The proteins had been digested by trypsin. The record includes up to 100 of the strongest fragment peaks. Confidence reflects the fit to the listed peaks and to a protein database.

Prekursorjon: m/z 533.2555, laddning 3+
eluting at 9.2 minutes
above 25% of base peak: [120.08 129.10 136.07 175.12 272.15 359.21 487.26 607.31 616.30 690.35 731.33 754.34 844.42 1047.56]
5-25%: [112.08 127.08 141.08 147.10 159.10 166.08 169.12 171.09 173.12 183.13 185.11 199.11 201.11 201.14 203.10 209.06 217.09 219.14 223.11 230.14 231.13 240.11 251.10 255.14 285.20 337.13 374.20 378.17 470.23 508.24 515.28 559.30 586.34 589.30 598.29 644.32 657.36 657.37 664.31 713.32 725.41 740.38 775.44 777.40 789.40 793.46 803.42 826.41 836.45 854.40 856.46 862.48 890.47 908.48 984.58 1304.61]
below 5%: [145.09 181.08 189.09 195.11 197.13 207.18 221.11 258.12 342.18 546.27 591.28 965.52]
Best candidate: TKYDVM(ox)IDEQSPR
Match confidence: 0.99
Alternative assignments: none found
Elemental formula: C67H108N18O25S
Error: -0.4 ppm
Intensity explained: 43%
Bond coverage: 8 of 12
Observed mass: 1596.745 Da
Marked peaks: 136.07 immonium Y, 175.12 y1, 342.18 y3-NH3, 359.21 y3, 378.17 YDV internal, 470.23 y4-NH3, 487.26 y4, 508.24 b4, 589.30 b5-H2O, 598.29 y5-H2O, 607.31 b5, 616.30 y5, 690.35 b6-CH4SO, 713.32 y6-H2O, 731.33 y6, 754.34 b6, 826.41 y7-H2O, 844.42 y7, 1304.61 y11-CH4SO